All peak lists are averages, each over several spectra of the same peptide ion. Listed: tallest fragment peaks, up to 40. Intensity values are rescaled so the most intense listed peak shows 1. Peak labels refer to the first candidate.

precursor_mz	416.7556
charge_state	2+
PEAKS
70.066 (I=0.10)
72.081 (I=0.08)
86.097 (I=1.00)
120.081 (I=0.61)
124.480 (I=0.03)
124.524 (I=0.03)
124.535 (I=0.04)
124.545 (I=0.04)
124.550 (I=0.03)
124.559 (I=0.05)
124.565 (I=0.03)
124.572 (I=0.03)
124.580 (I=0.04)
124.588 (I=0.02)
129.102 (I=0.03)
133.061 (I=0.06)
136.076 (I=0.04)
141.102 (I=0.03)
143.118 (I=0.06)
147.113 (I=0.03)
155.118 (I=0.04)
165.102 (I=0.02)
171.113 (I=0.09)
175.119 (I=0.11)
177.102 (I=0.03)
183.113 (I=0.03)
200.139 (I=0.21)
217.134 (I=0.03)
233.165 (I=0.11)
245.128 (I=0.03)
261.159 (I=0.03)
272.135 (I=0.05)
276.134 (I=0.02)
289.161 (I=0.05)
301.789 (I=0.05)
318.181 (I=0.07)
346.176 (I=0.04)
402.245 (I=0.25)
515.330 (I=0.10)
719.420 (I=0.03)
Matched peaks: 86.097 (immonium L/I) | 120.081 (immonium F) | 143.118 (a2) | 171.113 (b2) | 175.119 (y1) | 233.165 (int. FI-CO) | 261.159 (int. FI) | 272.135 (y2-NH3) | 289.161 (y2) | 318.181 (b3) | 402.245 (y3) | 515.330 (y4) | 719.420 (y6)
Possible sequences:
  LGFIINR (0.99)
Formula: C39H65N11O9
Calculated mass: 831.4967 Da
Bonds covered: 6 of 6
Taxon: Escherichia coli

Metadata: The biological material was derived from Escherichia coli. Fragmentation type: HCD.